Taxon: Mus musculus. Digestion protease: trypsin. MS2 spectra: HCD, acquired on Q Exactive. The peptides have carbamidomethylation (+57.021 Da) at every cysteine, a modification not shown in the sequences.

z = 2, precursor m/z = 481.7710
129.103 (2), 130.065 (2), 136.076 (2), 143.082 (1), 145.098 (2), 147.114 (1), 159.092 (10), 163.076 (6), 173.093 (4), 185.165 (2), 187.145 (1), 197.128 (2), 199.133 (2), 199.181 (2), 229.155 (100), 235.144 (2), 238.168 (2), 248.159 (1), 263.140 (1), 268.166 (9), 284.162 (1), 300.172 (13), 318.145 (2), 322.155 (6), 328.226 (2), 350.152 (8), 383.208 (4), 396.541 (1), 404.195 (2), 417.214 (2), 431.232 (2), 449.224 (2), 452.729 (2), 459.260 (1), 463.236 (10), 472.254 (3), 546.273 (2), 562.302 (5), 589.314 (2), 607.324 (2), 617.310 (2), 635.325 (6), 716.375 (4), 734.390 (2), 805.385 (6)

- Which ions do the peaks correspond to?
  y2 +PL at 229.155; y3 +V at 328.226; b2 +AT at 173.093; b4 +LW at 472.254; b5 +Y at 635.325; b6 +V at 734.390; b3-18 at 268.166; b5-18 at 617.310; b6-18 at 716.375; a2 at 145.098; a5 at 607.324; int(VP) at 197.128; int(YV-28) at 235.144; int(YV) at 263.140; int(LW) at 300.172; int(WY-28) at 322.155; int(WY) at 350.152; int(WYV) at 449.224; int(LWY) at 463.236; int(WYVP) at 546.273; int(LWYV) at 562.302; immonium Y at 136.076; immonium W at 159.092

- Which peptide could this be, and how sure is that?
  ATLWYVPL
ID confidence: probable, 90%